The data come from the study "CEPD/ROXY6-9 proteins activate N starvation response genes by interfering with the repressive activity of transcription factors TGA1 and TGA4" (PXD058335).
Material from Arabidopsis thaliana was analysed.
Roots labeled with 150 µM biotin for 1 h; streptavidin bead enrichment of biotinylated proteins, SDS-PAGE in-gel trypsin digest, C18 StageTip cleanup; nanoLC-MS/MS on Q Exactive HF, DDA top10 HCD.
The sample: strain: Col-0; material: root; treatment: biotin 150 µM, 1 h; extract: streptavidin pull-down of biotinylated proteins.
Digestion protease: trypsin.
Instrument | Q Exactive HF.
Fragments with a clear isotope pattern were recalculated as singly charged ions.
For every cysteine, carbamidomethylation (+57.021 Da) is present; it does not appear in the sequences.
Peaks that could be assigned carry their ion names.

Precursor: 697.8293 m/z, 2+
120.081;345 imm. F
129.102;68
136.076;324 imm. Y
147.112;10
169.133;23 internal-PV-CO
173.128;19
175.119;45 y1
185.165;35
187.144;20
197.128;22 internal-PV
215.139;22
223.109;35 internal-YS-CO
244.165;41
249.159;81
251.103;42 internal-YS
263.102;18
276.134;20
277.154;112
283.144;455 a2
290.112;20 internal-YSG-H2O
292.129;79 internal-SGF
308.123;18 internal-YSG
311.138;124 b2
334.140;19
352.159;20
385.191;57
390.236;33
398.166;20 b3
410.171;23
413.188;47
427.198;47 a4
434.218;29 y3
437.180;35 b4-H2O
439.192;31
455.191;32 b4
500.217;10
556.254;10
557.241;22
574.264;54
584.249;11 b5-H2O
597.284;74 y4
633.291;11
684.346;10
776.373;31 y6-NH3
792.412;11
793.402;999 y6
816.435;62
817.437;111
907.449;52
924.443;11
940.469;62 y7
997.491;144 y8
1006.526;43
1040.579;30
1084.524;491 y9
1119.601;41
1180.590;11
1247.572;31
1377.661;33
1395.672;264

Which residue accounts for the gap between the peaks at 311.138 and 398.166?
The gap is 87.028, which matches serine (S), residue mass 87.032.

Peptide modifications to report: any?
None.

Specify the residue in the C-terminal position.
Arginine, i.e. R.

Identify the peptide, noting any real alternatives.
FYSGFPVYCVR - near certain